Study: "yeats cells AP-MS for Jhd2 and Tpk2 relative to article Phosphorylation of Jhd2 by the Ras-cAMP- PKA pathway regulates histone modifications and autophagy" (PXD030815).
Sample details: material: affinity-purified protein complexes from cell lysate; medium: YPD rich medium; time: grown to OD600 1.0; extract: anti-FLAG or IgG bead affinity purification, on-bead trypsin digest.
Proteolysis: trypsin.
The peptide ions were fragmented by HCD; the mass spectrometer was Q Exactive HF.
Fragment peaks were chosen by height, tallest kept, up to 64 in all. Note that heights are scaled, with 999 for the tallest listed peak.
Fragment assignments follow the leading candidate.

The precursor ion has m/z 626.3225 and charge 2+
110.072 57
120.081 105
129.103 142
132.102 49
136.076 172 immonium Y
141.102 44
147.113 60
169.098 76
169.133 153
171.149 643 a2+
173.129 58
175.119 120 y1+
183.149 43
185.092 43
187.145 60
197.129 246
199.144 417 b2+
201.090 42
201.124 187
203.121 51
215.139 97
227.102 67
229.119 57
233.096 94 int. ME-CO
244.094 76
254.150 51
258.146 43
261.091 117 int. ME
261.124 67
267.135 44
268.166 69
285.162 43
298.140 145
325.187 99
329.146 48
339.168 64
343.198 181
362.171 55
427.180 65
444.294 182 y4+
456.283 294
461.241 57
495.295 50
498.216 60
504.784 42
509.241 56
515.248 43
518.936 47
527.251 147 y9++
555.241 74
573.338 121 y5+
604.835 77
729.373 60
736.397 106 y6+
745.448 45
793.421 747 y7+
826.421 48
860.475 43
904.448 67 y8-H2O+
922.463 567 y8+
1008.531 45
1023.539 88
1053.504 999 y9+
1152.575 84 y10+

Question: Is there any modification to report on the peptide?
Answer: No modification to report.

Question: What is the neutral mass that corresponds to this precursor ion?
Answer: Neutral mass = 2 × (m/z − 1.00728) = 1250.630 Da.

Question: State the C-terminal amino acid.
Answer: Arginine, written R.

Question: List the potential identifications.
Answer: VVMEGYEGLVR
Estimated probability: 99%
Other contenders: n/a

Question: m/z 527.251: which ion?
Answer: The peak at m/z 527.251 is y9++: the last 9 residues (MEGYEGLVR), charge 2+.

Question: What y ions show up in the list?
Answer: y1, y4, y5, y6, y7, y8, y9 and y10.

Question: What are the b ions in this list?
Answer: b2.